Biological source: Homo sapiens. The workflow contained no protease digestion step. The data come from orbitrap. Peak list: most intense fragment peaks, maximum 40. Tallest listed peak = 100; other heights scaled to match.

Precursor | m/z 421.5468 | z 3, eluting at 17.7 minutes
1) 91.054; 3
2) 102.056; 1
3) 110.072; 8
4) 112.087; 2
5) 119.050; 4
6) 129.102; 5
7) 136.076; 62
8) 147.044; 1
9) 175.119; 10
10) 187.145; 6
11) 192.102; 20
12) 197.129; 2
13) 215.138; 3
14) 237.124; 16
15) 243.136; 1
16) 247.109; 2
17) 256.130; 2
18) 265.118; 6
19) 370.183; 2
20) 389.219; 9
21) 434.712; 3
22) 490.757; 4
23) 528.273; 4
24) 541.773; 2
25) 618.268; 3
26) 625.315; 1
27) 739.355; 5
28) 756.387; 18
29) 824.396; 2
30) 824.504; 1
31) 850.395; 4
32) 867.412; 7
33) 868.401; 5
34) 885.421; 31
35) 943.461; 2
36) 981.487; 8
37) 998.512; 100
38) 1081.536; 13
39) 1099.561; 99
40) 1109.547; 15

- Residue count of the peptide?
  Number of residues: 10.

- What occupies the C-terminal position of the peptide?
  R (arginine).

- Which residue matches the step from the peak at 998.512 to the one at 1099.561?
  Gap: 101.049 | Match: threonine (T) | Residue mass: 101.048

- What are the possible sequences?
  YTIENSSHRR
Posterior probability: 99%

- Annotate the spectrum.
  175.12 y1; 756.39 y6; 885.42 y7; 998.51 y8; 1099.56 y9; 265.12 b2; 625.32 y5-NH3; 739.36 y6-NH3; 370.18 y6-NH3^2; 867.41 y7-H2O; 868.40 y7-NH3; 981.49 y8-NH3; 490.76 y8-H2O^2; 541.77 y9-NH3^2; 247.11 b2-H2O; 237.12 a2; 187.15 TI-CO internal; 197.13 TI-H2O internal; 215.14 TI internal; 243.14 IE internal; 102.06 immonium E; 110.07 immonium H; 112.09 immonium R-NH3; 136.08 immonium Y

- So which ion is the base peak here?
  m/z 998.512 is labelled y8, which refers to the last 8 residues (IENSSHRR), charge 1+.

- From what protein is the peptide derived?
  Bifunctional apoptosis regulator (BFAR, Q9NZS9), residues 228 to 237.

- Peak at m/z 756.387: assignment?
  m/z 756.387 represents y6, namely the last 6 residues (NSSHRR), charge 1+.

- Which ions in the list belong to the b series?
  b2.